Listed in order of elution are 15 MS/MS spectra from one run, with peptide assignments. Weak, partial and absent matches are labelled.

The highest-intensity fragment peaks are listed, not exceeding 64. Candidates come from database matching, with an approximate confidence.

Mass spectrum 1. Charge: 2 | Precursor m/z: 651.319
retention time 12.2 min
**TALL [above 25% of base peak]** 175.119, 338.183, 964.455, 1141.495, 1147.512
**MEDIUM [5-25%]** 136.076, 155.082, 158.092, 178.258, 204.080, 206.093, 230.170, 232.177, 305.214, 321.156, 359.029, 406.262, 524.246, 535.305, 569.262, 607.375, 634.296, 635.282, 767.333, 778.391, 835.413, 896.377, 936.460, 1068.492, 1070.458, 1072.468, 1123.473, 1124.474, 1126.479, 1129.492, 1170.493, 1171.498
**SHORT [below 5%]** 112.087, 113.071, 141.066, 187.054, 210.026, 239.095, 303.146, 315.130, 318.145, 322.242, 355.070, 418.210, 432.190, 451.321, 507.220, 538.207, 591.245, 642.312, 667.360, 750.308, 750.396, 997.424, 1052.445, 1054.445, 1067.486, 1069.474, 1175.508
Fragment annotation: 175.119 (y1), 338.183 (y2), 524.246 (y4), 767.333 (y6), 896.377 (y7), 406.262 (b1), 535.305 (b2), 778.391 (b4), 835.413 (b5), 964.455 (b6), 158.092 (y1-NH3), 321.156 (y2-NH3), 507.220 (y4-NH3), 634.296 (y5-H2O), 635.282 (y5-NH3), 318.145 (y5-NH3^2), 750.308 (y6-NH3), 750.396 (a4), 936.460 (a6), 642.312 (parent-H2O^2), 315.130 (QGE internal), 112.087 (R-NH3 immonium), 136.076 (Y immonium), 305.214 (tag ion)
Best match: [+304.2071]-TEDQGEYR
Confidence: 99%
PTMs: a TMTpro tag on the N-terminus
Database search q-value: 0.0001

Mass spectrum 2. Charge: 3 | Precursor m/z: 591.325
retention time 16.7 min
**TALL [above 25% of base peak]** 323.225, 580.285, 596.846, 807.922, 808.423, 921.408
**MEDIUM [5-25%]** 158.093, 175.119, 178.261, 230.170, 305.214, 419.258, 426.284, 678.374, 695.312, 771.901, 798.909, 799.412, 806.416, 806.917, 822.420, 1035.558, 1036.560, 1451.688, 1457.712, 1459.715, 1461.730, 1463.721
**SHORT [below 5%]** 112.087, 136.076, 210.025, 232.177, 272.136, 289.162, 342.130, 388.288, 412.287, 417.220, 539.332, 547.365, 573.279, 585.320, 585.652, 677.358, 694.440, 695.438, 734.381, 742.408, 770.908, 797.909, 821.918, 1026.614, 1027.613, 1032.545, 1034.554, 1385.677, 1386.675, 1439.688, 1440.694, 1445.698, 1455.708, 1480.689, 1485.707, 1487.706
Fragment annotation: 175.119 (y1), 289.162 (y3), 417.220 (y4), 580.285 (y5), 695.312 (y6), 921.408 (y8), 677.358 (y9^2), 419.258 (b1), 426.284 (b2^2), 539.332 (b4^2), 596.846 (b5^2), 678.374 (b6^2), 742.408 (b7^2), 158.093 (y1-NH3), 272.136 (y3-NH3), 585.320 (parent-H2O^3), 585.652 (parent-NH3^3), 342.130 (PED internal), 112.087 (R-NH3 immonium), 136.076 (Y immonium), 305.214 (tag ion)
Best match: [+304.2071]-NK[+304.2071]PEDYQGGR
Confidence: 99%
PTMs: a TMTpro tag on the N-terminus and a TMTpro tag on K2
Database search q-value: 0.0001

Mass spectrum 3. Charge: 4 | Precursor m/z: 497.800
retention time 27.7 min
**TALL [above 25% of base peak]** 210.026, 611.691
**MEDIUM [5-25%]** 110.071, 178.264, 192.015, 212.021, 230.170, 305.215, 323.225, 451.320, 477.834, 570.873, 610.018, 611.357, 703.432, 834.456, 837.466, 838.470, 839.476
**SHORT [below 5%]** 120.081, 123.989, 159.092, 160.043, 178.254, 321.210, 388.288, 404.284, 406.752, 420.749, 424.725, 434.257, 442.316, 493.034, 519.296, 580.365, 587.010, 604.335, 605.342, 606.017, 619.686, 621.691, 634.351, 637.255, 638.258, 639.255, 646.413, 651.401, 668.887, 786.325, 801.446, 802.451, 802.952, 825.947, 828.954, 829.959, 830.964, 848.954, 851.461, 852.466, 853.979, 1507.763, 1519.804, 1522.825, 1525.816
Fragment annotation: 451.320 (y1), 442.316 (y2^2), 477.834 (y3^2), 570.873 (y4^2), 434.257 (b1), 424.725 (b4^2), 159.092 (W immonium), 305.215 (tag ion)
Best match: [+304.2071]-EREEWAK[+304.2071]K[+304.2071]
Confidence: 90%
PTMs: a TMTpro tag on the N-terminus, a TMTpro tag on K7 and a TMTpro tag on K8
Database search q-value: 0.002

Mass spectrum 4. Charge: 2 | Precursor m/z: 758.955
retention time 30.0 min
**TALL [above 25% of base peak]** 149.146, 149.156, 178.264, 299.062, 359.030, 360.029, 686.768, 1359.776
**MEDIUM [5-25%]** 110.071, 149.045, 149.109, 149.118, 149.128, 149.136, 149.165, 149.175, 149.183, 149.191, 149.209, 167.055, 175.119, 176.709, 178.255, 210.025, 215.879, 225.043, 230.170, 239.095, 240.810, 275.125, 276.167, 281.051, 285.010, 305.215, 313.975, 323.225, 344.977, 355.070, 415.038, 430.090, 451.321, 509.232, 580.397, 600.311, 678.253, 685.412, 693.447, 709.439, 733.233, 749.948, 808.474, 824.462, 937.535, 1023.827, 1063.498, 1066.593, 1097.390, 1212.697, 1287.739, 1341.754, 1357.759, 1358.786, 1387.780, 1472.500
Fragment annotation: 451.321 (y1), 693.447 (y3), 808.474 (y4), 709.439 (b4), 824.462 (b5), 937.535 (b6), 1066.593 (b7), 749.948 (parent-H2O^2), 110.071 (H immonium), 305.215 (tag ion)
Best match: [+304.2071]-VHAPDLEK[+304.2071]
Confidence: 90%
PTMs: a TMTpro tag on the N-terminus and a TMTpro tag on K8
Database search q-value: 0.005

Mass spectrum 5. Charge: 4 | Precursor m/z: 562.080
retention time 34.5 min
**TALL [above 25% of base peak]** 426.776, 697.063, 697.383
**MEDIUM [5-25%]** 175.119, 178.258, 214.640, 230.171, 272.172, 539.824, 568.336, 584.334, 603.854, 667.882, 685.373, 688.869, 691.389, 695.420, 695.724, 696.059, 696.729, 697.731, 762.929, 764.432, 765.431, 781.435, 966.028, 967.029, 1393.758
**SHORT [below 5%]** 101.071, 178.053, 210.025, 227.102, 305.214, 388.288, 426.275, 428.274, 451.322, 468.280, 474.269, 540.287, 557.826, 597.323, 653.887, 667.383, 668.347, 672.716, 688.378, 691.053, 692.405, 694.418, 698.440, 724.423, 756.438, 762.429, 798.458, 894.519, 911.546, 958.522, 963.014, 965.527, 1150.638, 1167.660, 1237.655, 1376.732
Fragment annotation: 175.119 (y1), 272.172 (y2), 428.274 (y3), 214.640 (y3^2), 685.373 (y5), 798.458 (y6), 911.546 (y7), 1167.660 (y10), 584.334 (y10^2), 1393.758 (y12), 697.383 (y12^2), 426.776 (b2^2), 539.824 (b4^2), 568.336 (b5^2), 603.854 (b6^2), 667.882 (b7^2), 724.423 (b8^2), 540.287 (y4-NH3), 668.347 (y5-NH3), 781.435 (y6-NH3), 894.519 (y7-NH3), 1150.638 (y10-NH3), 1376.732 (y12-NH3), 688.378 (y12-H2O^2), 688.869 (y12-NH3^2), 557.826 (parent-NH3^4), 227.102 (PE internal), 101.071 (Q immonium), 305.214 (tag ion)
Best match: [+304.2071]-K[+304.2071]DPEGAQILQERPR
Confidence: 99%
PTMs: a TMTpro tag on the N-terminus and a TMTpro tag on K1
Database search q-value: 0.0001

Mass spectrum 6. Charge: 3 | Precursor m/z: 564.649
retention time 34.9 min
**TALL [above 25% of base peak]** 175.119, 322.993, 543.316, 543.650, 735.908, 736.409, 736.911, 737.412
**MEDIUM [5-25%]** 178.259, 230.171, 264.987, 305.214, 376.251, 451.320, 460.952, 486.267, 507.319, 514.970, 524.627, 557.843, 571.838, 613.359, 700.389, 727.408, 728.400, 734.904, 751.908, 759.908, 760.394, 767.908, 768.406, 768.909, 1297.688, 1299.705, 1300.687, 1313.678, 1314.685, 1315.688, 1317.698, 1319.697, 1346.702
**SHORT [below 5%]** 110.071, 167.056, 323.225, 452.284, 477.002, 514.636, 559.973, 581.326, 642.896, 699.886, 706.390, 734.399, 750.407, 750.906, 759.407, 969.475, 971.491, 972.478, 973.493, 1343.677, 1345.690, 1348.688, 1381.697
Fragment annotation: 175.119 (y1), 452.284 (b1), 581.326 (b2), 507.319 (b3^2), 571.838 (b4^2), 759.407 (b7^2), 486.267 (y4-CH4SO), 750.407 (b7-H2O^2), 750.906 (b7-NH3^2), 543.316 (parent-CH4SO^3), 305.214 (tag ion), 543.650 (parent-CH4SO^3 iso1), 759.908 (b7^2 iso1)
Best match: [+304.2071]-FEK[+304.2071]EM[+15.9949]IDR
Confidence: 90%
PTMs: a TMTpro tag on the N-terminus, a TMTpro tag on K3 and oxidation on M5
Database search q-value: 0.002

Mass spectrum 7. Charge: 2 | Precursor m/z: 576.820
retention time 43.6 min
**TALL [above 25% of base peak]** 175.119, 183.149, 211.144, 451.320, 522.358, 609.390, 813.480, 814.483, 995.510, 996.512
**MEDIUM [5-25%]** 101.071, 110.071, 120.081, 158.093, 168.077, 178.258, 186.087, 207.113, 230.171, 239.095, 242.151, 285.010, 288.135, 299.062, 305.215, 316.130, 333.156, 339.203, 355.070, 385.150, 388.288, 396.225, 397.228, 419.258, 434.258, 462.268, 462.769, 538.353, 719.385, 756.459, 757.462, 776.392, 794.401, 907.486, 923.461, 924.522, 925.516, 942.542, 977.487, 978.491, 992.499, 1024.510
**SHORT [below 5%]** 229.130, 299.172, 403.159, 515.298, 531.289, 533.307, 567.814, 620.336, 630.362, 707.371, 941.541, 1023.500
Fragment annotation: 175.119 (y1), 533.307 (y5), 719.385 (y6), 434.258 (b1), 620.336 (b2), 707.371 (b3), 794.401 (b4), 907.486 (b5), 158.093 (y1-NH3), 229.130 (y2-NH3), 515.298 (y5-H2O), 776.392 (b4-H2O), 567.814 (parent-H2O^2), 305.215 (tag ion)
Best match: [+304.2071]-EWSSLAR
Confidence: 90%
PTMs: a TMTpro tag on the N-terminus
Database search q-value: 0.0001

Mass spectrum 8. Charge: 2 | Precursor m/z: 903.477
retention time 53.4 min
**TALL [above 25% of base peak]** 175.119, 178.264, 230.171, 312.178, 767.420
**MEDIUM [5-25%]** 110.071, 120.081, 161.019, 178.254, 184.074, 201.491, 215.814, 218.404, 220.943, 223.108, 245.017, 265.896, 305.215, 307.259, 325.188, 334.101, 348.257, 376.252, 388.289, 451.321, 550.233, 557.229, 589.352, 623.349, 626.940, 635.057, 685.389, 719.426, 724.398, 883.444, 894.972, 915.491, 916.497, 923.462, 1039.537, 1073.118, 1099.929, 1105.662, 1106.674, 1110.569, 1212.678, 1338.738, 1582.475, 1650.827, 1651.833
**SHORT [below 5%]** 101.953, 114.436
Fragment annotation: 175.119 (y1), 312.178 (y2), 767.420 (y7), 623.349 (b3), 724.398 (b4), 1039.537 (b7), 1110.569 (b8), 894.972 (parent-NH3^2), 110.071 (H immonium), 120.081 (F immonium), 305.215 (tag ion)
Best match: [+304.2071]-GFNTVTDAIGVDHR
Confidence: 90%
PTMs: a TMTpro tag on the N-terminus
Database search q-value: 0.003

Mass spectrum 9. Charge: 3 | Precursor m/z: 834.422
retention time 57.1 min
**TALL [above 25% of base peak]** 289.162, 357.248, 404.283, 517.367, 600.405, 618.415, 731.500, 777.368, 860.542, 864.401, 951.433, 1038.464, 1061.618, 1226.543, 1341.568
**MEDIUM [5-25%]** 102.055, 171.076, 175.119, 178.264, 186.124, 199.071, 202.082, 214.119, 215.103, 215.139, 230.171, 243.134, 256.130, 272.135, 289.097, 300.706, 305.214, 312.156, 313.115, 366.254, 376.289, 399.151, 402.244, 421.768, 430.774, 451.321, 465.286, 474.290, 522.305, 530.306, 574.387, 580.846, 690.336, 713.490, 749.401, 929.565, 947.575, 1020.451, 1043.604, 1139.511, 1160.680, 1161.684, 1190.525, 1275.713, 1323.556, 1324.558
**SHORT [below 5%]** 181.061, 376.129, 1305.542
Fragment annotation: 175.119 (y1), 289.162 (y2), 402.244 (y3), 530.306 (y4), 690.336 (y5), 777.368 (y6), 864.401 (y7), 951.433 (y8), 1038.464 (y9), 1139.511 (y10), 1226.543 (y11), 1341.568 (y12), 404.283 (b1), 517.367 (b2), 618.415 (b3), 731.500 (b4), 860.542 (b5), 947.575 (b6), 1061.618 (b7), 1160.680 (b8), 1275.713 (b9), 272.135 (y2-NH3), 1020.451 (y9-H2O), 1323.556 (y12-H2O), 600.405 (b3-H2O), 713.490 (b4-H2O), 929.565 (b6-H2O), 1043.604 (b7-H2O), 376.289 (a1), 186.124 (NV-CO internal), 202.082 (SN internal), 214.119 (NV internal), 215.103 (VD internal), 215.139 (LT internal), 243.134 (LE internal), 289.097 (C[+57.0215]Q internal), 376.129 (SC[+57.0215]Q internal), 102.055 (E immonium), 305.214 (tag ion), 1161.684 (b8 iso1), 1324.558 (y12-H2O iso1)
Best match: [+304.2071]-VLTLESNVDSTSSSSC[+57.0215]QINR
Confidence: 99%
PTMs: a TMTpro tag on the N-terminus and carbamidomethylation on C16
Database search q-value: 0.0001

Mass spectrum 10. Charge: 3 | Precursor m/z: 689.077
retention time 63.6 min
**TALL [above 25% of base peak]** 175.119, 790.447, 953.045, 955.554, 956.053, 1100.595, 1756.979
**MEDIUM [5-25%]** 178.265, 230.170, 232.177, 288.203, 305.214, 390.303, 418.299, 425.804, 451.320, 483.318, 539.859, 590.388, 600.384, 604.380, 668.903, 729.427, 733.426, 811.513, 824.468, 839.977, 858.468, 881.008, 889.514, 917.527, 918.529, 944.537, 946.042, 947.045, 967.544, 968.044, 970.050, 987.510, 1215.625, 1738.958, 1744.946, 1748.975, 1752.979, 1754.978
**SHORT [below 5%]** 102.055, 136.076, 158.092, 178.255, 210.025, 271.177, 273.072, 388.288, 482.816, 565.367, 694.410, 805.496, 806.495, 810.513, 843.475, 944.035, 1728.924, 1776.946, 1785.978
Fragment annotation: 175.119 (y1), 288.203 (y2), 600.384 (y5), 729.427 (y6), 858.468 (y7), 987.510 (y8), 1100.595 (y9), 1215.625 (y10), 824.468 (y11^2), 418.299 (b1), 425.804 (b2^2), 483.318 (b3^2), 539.859 (b4^2), 604.380 (b5^2), 668.903 (b6^2), 733.426 (b7^2), 790.447 (b8^2), 839.977 (b9^2), 889.514 (b10^2), 158.092 (y1-NH3), 271.177 (y2-NH3), 881.008 (b10-NH3^2), 390.303 (a1), 102.055 (E immonium), 305.214 (tag ion)
Best match: [+304.2071]-LK[+304.2071]DLEEENVVLR
Confidence: 99%
PTMs: a TMTpro tag on the N-terminus and a TMTpro tag on K2
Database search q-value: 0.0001

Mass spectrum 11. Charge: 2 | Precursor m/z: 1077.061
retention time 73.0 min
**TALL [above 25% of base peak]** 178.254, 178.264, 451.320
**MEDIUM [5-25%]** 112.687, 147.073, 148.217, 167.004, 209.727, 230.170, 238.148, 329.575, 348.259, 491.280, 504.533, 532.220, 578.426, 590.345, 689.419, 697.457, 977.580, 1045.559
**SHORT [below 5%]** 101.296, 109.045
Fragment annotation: 451.320 (y1), 697.457 (y3), 491.280 (b2), 590.345 (b3), 689.419 (b4), 348.259 (a1)
Best match: [+304.2071]-ADVVM[+15.9949]SMATDDFVK[+304.2071]
Confidence: 45%
Alternative assignments: [+304.2071]-ADVVMSM[+15.9949]ATDDFVK[+304.2071] (prob. 45%)

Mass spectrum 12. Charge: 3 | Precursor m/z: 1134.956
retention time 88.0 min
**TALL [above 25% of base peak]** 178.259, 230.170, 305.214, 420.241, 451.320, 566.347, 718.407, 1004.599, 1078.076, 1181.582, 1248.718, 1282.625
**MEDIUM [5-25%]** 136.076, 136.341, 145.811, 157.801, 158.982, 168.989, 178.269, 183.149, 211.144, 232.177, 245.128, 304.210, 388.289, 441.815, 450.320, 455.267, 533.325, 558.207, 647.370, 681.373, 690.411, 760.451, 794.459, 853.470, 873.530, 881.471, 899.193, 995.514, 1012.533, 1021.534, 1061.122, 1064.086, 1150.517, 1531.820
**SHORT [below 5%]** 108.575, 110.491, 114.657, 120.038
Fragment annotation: 451.320 (y1), 566.347 (y2), 681.373 (y3), 794.459 (y4), 1004.599 (y6), 1248.718 (y8), 1061.122 (y13^2), 420.241 (b1), 533.325 (b2), 647.370 (b3), 718.407 (b4), 881.471 (b5), 995.514 (b6), 1181.582 (b8), 1282.625 (b9), 1021.534 (b13^2), 1078.076 (b14^2), 1012.533 (b13-H2O^2), 690.411 (a4), 853.470 (a5), 183.149 (LP-CO internal), 211.144 (LP internal), 245.128 (PF internal), 455.267 (LPFP internal), 760.451 (PTEK[+304.2071] internal), 136.076 (Y immonium), 305.214 (tag ion)
Best match: [+304.2071]-DINAYNGETPTEK[+304.2071]LPFPIIDDK[+304.2071]
Confidence: 99%
PTMs: a TMTpro tag on the N-terminus, a TMTpro tag on K13 and a TMTpro tag on K22
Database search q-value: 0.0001

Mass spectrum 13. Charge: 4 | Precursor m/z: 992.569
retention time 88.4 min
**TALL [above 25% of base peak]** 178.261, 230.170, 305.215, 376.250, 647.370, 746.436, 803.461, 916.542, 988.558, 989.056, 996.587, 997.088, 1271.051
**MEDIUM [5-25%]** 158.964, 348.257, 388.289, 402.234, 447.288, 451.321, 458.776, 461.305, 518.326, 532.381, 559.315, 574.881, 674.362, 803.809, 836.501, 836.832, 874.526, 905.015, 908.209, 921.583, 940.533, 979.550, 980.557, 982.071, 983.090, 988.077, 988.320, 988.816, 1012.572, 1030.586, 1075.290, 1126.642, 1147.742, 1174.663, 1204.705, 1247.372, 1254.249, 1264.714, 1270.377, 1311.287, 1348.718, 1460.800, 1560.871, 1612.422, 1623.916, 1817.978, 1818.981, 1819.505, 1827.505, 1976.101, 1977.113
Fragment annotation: 451.321 (y1), 921.583 (y5), 1147.742 (y7), 1976.101 (y15), 988.558 (y15^2), 1204.705 (y16^2), 1254.249 (y17^2), 836.501 (y17^3), 376.250 (b1), 447.288 (b2), 518.326 (b3), 647.370 (b4), 746.436 (b5), 803.461 (b6), 916.542 (b7), 1030.586 (b8), 1460.800 (b12), 996.587 (b14^2), 979.550 (y15-H2O^2), 1012.572 (b8-H2O), 348.257 (a1), 988.077 (parent-H2O^4), 988.320 (parent-NH3^4), 532.381 (VK[+304.2071] internal), 305.215 (tag ion), 836.832 (y17^3 iso1), 989.056 (y15^2 iso1), 997.088 (b14^2 iso1), 1977.113 (y15 iso1)
Best match: [+304.2071]-AAAEVGINSETIVK[+304.2071]PASVSEEELLNSIRK[+304.2071]
Confidence: 99%
PTMs: a TMTpro tag on the N-terminus, a TMTpro tag on K14 and a TMTpro tag on K29
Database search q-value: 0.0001

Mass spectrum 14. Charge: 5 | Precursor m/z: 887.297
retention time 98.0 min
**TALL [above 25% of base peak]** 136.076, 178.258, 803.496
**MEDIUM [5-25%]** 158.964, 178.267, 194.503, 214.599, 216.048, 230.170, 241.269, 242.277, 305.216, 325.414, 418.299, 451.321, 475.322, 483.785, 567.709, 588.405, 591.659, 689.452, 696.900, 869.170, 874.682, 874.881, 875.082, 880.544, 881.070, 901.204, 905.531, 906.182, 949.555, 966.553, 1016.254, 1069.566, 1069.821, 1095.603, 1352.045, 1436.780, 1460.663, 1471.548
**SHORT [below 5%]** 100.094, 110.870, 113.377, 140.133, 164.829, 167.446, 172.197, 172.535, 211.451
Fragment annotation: 451.321 (y1), 880.544 (y6), 418.299 (b1), 475.322 (b2), 588.405 (b3), 689.452 (b4), 803.496 (b5), 966.553 (b6), 1095.603 (b7), 136.076 (Y immonium), 305.216 (tag ion)
Best match: [+304.2071]-IGITNYEEYSLIQETIEEK[+304.2071]K[+304.2071]EEGTGTLK[+304.2071]
Confidence: 90%
PTMs: a TMTpro tag on the N-terminus, a TMTpro tag on K19, a TMTpro tag on K20 and a TMTpro tag on K28
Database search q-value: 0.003

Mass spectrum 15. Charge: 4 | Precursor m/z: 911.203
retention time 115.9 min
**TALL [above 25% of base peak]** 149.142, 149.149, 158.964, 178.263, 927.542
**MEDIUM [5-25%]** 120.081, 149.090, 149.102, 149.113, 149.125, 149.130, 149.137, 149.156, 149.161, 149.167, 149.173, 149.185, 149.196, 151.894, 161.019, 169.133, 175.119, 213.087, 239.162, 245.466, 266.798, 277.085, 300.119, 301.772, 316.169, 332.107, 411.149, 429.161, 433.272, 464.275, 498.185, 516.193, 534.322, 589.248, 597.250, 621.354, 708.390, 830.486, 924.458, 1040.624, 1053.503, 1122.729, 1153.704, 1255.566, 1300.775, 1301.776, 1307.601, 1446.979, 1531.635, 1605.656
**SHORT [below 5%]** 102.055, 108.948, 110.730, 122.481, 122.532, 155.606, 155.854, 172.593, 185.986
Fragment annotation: 175.119 (y1), 830.486 (y7), 927.542 (y8), 464.275 (y8^2), 1040.624 (y9), 1153.704 (y10), 1300.775 (y11), 433.272 (b1), 534.322 (b2), 621.354 (b3), 708.390 (b4), 924.458 (b6), 1053.503 (b7), 1255.566 (b9), 1531.635 (b11), 300.119 (PDS internal), 332.107 (ESD internal), 429.161 (PDSE internal), 516.193 (PDSES internal), 102.055 (E immonium), 120.081 (F immonium), 1301.776 (y11 iso1)
Best match: [+304.2071]-QTSSSEESDEM[+15.9949]PVPDSESVFIIPGSVLLWR
Confidence: 90%
PTMs: a TMTpro tag on the N-terminus and oxidation on M11
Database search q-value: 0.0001

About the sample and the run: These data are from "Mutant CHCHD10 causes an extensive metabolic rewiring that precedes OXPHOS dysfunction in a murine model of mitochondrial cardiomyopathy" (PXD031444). Sample organism: Mus musculus. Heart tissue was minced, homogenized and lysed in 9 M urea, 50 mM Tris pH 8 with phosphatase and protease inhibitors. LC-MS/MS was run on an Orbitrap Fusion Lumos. Peptides were produced with trypsin as the protease. MS2 spectra: HCD, acquired on Orbitrap Fusion Lumos.